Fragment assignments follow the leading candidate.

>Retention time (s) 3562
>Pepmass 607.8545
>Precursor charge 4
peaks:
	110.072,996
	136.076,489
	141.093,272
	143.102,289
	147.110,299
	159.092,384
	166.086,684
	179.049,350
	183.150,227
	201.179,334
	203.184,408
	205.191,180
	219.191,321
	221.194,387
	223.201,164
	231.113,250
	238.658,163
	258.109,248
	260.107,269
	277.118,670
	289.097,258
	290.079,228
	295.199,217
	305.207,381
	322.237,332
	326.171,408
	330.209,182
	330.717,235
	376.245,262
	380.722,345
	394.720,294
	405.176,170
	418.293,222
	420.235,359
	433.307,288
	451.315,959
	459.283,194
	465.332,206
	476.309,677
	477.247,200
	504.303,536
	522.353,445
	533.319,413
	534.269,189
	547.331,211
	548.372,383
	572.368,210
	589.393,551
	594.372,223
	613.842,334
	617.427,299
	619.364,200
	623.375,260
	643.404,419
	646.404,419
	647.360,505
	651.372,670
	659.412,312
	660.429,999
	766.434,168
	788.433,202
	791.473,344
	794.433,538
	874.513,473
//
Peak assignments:
m/z 451.315: y1 +K(+304.21)
m/z 522.353: y2 +A
m/z 659.412: y3 +H
m/z 330.209: y3 2+
m/z 376.245: b1 +(+304.21)-A
m/z 504.303: b2 +Q
m/z 651.372: b3 +F
m/z 788.433: b4 +H
m/z 394.720: b4 2+
m/z 613.842: b8 2+
m/z 433.307: y1-H2O
m/z 476.309: a2
m/z 623.375: a3
m/z 326.171: int PLD
m/z 110.072: imm(H)
Sequences that fit:
1. (+304.21)-AQFHLPLDMVTLVHAK(+304.21) - very high
Modified residues: an iTRAQ 8-plex tag on the N-terminus and an iTRAQ 8-plex tag on K16; Elemental formula: C98[13C]14H182N28[15N]2O27S; Calculated monoisotopic mass: 2427.3922 Da; Precursor mass error: -1.4 ppm; Share of listed intensity explained: 30%; Bonds covered: 8 of 15; Order taken from the database: L5-D8, M9-V13

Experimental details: Derived from Sus scrofa domesticus. Proteolysis: trypsin. Instrument and fragmentation method: Orbitrap Fusion, HCD.